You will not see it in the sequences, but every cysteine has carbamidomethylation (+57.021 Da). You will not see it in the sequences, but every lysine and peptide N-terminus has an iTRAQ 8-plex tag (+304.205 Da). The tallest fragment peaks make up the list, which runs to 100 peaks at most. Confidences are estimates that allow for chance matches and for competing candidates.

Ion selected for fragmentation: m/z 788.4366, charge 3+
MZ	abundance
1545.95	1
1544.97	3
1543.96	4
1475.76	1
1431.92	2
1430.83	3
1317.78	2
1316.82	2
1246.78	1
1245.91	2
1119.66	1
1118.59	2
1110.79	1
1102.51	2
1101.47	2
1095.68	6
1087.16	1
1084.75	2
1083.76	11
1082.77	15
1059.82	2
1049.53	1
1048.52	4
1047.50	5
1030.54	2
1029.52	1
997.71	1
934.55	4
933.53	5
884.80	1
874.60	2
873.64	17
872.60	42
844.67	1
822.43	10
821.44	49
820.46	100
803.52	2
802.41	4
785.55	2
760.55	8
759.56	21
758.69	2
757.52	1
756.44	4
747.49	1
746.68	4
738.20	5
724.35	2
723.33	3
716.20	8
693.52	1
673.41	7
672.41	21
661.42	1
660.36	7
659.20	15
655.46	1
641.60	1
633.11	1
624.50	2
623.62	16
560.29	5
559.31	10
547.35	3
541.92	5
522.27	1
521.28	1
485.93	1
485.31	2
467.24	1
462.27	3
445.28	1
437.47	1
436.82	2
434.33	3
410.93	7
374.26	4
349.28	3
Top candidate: ELLVLPIYANLPSDM(+15.99)QAR [0.99]
Modifications: oxidation on M15; Formula: C99[13C]7H175N26[15N]O31S; Error: +0.3 ppm; Intensity explained: 74%; Bonds covered: 11 of 17; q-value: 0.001; Protein match: Pre-mRNA-splicing factor ATP-dependent RNA helicase DHX16 (Dhx16, A0A9K3Y7B8); Location: 644-661; Measured neutral mass: 2362.288 Da; Order not fixed by the main ion series: L3-V4, P6-I7, S13-M15, Q16-R18
Peak assignments: 374.26 [y3] | 410.93 [y7^2+] | 434.33 [b1] | 541.92 [b7^2+] | 547.35 [b2] | 623.62 [b8^2+] | 659.20 [b9^2+] | 716.20 [b10^2+] | 723.33 [y6] | 746.68 [y13^2+] | 759.56 [b4] | 760.55 [b4 13C] | 802.41 [y7-H2O] | 803.52 [y7-H2O 13C] | 820.46 [y7] | 821.44 [y7 13C] | 872.60 [b5] | 873.64 [b5 13C] | 933.53 [y8] | 934.55 [y8 13C] | 1030.54 [y9-NH3] | 1047.50 [y9] | 1048.52 [y9 13C] | 1082.77 [b7] | 1083.76 [b7 13C] | 1118.59 [y10] | 1119.66 [y10 13C] | 1316.82 [b9] | 1430.83 [b10] | 1431.92 [b10 13C] | 1543.96 [b11] | 1544.97 [b11 13C]

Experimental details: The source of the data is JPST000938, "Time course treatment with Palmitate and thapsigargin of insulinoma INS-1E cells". The sample derives from Rattus rattus. Sample conditions: material: INS-1E insulinoma cells; strain: INS-1E. The peptides result from digestion with trypsin. Acquisition: CID on LTQ Orbitrap Velos. Fragment masses are of low resolution, good to about 0.5 m/z.